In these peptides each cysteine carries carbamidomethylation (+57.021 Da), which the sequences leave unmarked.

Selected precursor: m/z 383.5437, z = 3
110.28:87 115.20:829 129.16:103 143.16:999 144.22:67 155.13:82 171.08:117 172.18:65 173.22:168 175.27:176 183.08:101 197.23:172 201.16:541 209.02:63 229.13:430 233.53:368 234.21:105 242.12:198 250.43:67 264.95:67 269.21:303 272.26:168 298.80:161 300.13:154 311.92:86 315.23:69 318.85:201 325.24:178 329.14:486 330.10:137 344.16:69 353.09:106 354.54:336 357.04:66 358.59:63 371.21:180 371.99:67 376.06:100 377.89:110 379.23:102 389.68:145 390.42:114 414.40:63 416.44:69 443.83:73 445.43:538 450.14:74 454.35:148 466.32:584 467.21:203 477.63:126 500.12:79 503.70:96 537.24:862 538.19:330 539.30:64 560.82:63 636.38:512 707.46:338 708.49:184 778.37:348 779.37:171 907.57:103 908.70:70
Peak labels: 175.27 -> y1 +R | 272.26 -> y2 +P | 329.14 -> y3 +G | 466.32 -> y4 +H | 537.24 -> y5 +A | 269.21 -> y5++ | 636.38 -> y6 +V | 318.85 -> y6++ | 707.46 -> y7 +A | 354.54 -> y7++ | 778.37 -> y8 +A | 389.68 -> y8++ | 907.57 -> y9 +E | 454.35 -> y9++ | 503.70 -> y10++ +V | 143.16 -> b2 +AA | 242.12 -> b3 +V | 371.21 -> b4 +E | 115.20 -> a2 | 377.89 -> precursor-H2O+++ | 110.28 -> imm. H | 467.21 -> y4 13C | 538.19 -> y5 13C | 708.49 -> y7 13C | 779.37 -> y8 13C | 908.70 -> y9 13C
Peptide candidates: {"AAVEAAVAHGPR": "high, 99%"}
Modifications: none
Formula: C49H81N17O15
Theoretical neutral mass: 1147.6098 Da
Matched intensity: 61%
Cleavages seen: 10 of 11

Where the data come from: The origin of the sample is Methylorubrum extorquens PA1. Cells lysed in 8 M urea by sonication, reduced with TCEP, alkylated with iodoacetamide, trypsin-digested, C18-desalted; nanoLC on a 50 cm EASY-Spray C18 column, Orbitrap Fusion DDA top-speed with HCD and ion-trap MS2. Sample details: strain: PA1; material: bacterial cells; setting: in planta (Arabidopsis thaliana phyllosphere). Protein digestion was performed with trypsin. Setup: Orbitrap Fusion, HCD. Expect fragment mass errors of up to 0.5 m/z.